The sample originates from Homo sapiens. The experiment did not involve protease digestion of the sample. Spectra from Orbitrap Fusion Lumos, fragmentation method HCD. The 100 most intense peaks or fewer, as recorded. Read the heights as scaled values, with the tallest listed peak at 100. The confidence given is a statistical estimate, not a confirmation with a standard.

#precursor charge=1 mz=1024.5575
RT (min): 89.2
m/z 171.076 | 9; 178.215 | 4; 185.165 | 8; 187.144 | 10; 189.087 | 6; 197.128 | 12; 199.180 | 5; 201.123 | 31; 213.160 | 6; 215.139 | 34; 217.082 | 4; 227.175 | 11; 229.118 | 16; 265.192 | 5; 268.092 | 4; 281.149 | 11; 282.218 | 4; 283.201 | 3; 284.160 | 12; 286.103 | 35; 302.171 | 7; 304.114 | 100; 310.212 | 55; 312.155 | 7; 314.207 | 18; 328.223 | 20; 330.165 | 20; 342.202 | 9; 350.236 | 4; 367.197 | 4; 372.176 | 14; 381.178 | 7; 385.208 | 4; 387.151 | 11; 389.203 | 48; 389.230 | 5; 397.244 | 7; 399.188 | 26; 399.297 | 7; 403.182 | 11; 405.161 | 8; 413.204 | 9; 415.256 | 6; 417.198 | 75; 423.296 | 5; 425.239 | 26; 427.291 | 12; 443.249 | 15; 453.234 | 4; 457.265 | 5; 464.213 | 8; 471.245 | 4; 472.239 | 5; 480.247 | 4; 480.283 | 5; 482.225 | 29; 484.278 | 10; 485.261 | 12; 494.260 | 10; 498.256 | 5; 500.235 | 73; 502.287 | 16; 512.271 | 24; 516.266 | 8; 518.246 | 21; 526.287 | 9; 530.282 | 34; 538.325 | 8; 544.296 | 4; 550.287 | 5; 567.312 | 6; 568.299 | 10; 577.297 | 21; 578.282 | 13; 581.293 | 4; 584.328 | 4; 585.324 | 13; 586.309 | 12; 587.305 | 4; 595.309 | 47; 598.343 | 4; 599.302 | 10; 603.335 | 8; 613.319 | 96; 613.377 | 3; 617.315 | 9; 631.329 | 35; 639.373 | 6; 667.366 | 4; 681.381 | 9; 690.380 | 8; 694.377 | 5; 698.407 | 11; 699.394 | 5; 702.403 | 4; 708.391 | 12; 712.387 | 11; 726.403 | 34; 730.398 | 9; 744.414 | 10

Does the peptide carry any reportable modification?
No, nothing to report.

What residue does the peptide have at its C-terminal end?
The residue is tyrosine (Y).

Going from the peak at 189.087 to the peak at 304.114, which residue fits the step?
The gap amounts to 115.027; the matching residue is aspartate (D) at residue mass 115.027.

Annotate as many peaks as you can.
189.087 = b2; 281.149 = y2; 304.114 = b3; 310.212 = int ILT-H2O; 312.155 = int TDI-H2O; 314.207 = int TLV; 328.223 = int ILT; 330.165 = int TDI; 342.202 = int DIL; 389.203 = a4; 399.188 = b4-H2O; 417.198 = b4; 427.291 = int LTLV; 443.249 = int TDIL; 502.287 = a5; 512.271 = b5-H2O; 530.282 = b5; 603.335 = a6; 613.319 = b6-H2O; 631.329 = b6; 726.403 = b7-H2O; 744.414 = b7

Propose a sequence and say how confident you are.
- STDILTLVY - 0.99

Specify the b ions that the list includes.
b2, b3, b4, b5, b6 and b7.

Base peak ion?
The peak at m/z 304.114 belongs to b3, i.e. the first 3 residues (STD), charge 1+.

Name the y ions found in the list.
y2.

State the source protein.
Unconventional myosin-VIIb (MYO7B, Q6PIF6), residues 574 to 582.